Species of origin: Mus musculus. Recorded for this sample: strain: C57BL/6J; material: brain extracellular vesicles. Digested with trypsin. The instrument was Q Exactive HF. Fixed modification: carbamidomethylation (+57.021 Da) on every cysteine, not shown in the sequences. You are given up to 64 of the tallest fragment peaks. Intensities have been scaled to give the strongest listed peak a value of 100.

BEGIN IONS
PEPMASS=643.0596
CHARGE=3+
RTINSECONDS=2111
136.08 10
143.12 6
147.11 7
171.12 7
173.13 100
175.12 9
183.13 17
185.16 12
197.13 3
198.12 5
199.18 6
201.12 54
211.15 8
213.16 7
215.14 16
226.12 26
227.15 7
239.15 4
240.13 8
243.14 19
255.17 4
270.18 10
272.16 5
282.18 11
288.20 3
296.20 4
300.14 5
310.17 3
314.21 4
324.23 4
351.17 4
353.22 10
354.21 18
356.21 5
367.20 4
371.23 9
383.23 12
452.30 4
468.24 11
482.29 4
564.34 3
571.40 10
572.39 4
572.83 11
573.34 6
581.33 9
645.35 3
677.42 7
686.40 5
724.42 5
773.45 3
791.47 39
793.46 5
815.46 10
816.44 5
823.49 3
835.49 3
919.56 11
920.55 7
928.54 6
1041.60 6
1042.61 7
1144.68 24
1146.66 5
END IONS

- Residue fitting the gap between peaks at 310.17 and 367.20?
  Measured gap 57.03 versus residue mass 57.02: a match to glycine (G).

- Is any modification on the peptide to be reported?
  None.

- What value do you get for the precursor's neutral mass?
  That works out to 1926.157 Da: (m/z − 1.00728) × 3.

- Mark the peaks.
  136.08	Imm-Y
147.11	y(1)
173.13	a(2)
197.13	internal-IT-H2O
198.12	internal-PQ-CO
201.12	b(2)
211.15	internal-IP
213.16	internal-LV
215.14	internal-IT
226.12	internal-PQ
270.18	internal-VLG
272.16	internal-ITG
282.18	b(3)-H2O
296.20	internal-LVT-H2O
310.17	y(2)
314.21	internal-LVT
324.23	internal-PII
354.21	internal-PQK
367.20	y(3)
383.23	b(4)-H2O
468.24	y(4)
564.34	y(10)-NH3++
572.83	y(10)++
581.33	y(5)
773.45	y(7)-H2O
791.47	y(7)
919.56	y(8)
1144.68	y(10)

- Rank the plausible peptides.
  SLVTVLGIPQKPIITGYK, very high

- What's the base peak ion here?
  The ion observed at m/z 173.13 is a(2). It represents the first 2 residues (SL), charge 1+, minus CO.

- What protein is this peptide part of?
  Cell adhesion molecule 3 (Cadm3, Q99N28), residues 120 to 137.

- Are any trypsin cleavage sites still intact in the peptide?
  Zero missed sites.

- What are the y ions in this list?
  y1, y2, y3, y4, y5, y7, y8 and y10.